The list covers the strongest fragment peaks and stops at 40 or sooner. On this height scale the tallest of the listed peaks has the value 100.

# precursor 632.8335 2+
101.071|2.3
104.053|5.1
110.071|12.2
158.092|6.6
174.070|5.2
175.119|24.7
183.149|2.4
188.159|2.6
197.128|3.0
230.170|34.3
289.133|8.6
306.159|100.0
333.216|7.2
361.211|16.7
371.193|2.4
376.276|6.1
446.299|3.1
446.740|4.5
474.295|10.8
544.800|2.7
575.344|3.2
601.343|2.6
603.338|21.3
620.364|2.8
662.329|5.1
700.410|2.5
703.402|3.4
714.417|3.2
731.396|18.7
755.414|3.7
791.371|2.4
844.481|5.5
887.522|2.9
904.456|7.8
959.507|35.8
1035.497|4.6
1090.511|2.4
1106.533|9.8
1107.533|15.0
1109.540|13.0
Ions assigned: 175.12 y1, 306.16 y2, 662.33 y5, 791.37 y6, 904.46 y7, 361.21 b1, 474.30 b2, 603.34 b3, 731.40 b4, 844.48 b5, 959.51 b6, 158.09 y1-17, 289.13 y2-17, 333.22 a1, 446.30 a2, 575.34 a3, 703.40 a4, 371.19 LEQ internal, 101.07 Q immonium, 104.05 M immonium, 230.17 intact tag
Hits:
* [+229.1629]-MLEQLDMR (0.99)
Modifications: a TMT 6/10/11-plex tag on the N-terminus
Monoisotopic mass: 1263.6518 Da
Precursor mass error: +0.5 ppm
Bond coverage: 7 of 7
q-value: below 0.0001
Observed mass: 1263.652 Da

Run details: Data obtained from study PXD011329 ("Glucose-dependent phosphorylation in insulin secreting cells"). The origin of the sample is Rattus norvegicus. Conditions of this sample: strain: INS-1E; material: cell lysate; medium: Krebs-Ringer bicarbonate HEPES buffer; multiplexed conditions: high glucose 16.7 mM and low glucose 2.5 mM at 5, 30 and 60 min. Digestion was done with trypsin. MS used: LTQ Orbitrap Elite.